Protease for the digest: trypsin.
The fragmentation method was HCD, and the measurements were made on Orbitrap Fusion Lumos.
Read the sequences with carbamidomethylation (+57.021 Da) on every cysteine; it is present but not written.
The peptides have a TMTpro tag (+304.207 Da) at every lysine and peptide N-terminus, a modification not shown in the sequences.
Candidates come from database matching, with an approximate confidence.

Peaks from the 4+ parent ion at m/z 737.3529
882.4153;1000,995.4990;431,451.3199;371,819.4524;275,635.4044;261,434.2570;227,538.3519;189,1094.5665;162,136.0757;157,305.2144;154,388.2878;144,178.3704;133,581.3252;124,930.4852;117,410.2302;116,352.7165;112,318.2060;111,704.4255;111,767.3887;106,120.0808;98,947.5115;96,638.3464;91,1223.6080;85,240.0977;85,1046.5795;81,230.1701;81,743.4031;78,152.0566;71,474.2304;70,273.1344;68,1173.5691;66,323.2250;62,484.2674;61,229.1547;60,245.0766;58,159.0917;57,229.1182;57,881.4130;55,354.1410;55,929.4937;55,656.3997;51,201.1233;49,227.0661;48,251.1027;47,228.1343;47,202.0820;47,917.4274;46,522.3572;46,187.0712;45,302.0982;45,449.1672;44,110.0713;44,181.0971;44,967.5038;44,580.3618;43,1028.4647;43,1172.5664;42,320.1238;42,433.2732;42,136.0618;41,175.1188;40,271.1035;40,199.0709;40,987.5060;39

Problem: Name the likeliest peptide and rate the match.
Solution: EFGEDLVEQNSSYVQDS[+79.9663]PSK
Estimated confidence: secure

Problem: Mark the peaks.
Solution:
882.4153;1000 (b5),995.4990;431 (b6),451.3199;371 (y1),819.4524;275 (y5-H3PO4),635.4044;261 (y3),434.2570;227 (b1),538.3519;189 (y2),1094.5665;162 (b7),136.0757;157 (Y immonium),305.2144;154 (whole tag),388.2878;144 (none),178.3704;133 (none),581.3252;124 (b2),930.4852;117 (none),410.2302;116 (y5-H3PO4++),352.7165;112 (y4-H3PO4++),318.2060;111 (y3++),704.4255;111 (y4-H3PO4),767.3887;106 (b4),120.0808;98 (F immonium),947.5115;96 (y6-H3PO4),638.3464;91 (b3),1223.6080;85 (b8),240.0977;85 (none),1046.5795;81 (y7-H3PO4),230.1701;81 (none),743.4031;78 (none),152.0566;71 (none),474.2304;70 (none),273.1344;68 (none),1173.5691;66 (none),323.2250;62 (none),484.2674;61 (none),229.1547;60 (none),245.0766;58 (ED internal),159.0917;57 (none),229.1182;57 (DL internal),881.4130;55 (none),354.1410;55 (none),929.4937;55 (none),656.3997;51 (none),201.1233;49 (DL-CO internal),227.0661;48 (ED-H2O internal),251.1027;47 (SY internal),228.1343;47 (VQ internal),202.0820;47 (NS internal),917.4274;46 (y5),522.3572;46 (none),187.0712;45 (GE internal),302.0982;45 (GED internal),449.1672;44 (FGED internal),110.0713;44 (none),181.0971;44 (none),967.5038;44 (a6),580.3618;43 (none),1028.4647;43 (y6-NH3),1172.5664;42 (none),320.1238;42 (none),433.2732;42 (none),136.0618;41 (none),175.1188;40 (none),271.1035;40 (none),199.0709;40 (none),987.5060;39 (none)